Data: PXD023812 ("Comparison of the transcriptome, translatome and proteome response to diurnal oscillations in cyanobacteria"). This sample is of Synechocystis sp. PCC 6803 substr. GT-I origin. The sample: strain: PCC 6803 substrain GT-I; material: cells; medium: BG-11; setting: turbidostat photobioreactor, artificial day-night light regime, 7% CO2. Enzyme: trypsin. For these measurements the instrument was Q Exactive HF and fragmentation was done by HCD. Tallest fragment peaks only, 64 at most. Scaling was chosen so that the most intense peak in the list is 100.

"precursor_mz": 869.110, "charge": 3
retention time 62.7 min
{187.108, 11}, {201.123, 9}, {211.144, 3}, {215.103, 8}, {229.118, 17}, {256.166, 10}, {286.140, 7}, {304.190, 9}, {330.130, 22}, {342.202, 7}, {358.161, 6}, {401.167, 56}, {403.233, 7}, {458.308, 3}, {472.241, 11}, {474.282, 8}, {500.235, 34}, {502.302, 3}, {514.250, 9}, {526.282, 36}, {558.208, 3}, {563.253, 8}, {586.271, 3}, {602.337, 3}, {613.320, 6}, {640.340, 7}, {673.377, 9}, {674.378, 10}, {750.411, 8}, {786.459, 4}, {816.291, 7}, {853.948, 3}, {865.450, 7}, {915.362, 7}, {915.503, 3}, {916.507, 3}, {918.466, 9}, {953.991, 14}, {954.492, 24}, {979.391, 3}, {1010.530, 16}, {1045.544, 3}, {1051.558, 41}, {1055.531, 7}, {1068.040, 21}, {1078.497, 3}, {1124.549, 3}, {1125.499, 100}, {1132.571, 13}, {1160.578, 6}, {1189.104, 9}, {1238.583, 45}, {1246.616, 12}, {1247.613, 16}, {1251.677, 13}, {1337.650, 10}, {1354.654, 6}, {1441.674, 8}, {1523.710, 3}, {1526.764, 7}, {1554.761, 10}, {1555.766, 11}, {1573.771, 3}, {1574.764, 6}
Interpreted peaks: 458.308 y4 | 750.411 y6 | 954.492 y8 | 1051.558 y9 | 526.282 y9 2+ | 1251.677 y11 | 853.948 y15 2+ | 918.466 y16 2+ | 953.991 y17 2+ | 1010.530 y18 2+ | 1068.040 y19 2+ | 1132.571 y20 2+ | 1189.104 y21 2+ | 1246.616 y22 2+ | 229.118 b2 | 342.202 b3 | 586.271 b5 | 1055.531 b9 | 1354.654 b12 | 1441.674 b13 | 1554.761 b14 | 201.123 a2 | 1526.764 a14 | 358.161 int DLE | 500.235 int PSN[Deamidated]SI | 1555.766 b14 13C
Sequence: LDLEDLAERPSN[Deamidated]SIPGFYEGLIR
ID confidence: 98%
Calculated monoisotopic mass: 2604.3071 Da
Matched intensity: 44%
Cleavages seen: 15 of 22
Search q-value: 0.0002
Source protein: Cyanophycin synthetase (cphA, P73833)
Protein's organism: Synechocystis sp.
Precursor neutral mass: 2604.308 Da
Residues whose order the peaks leave open: P10-N12, G16-F17, Y18-E19, G20-R23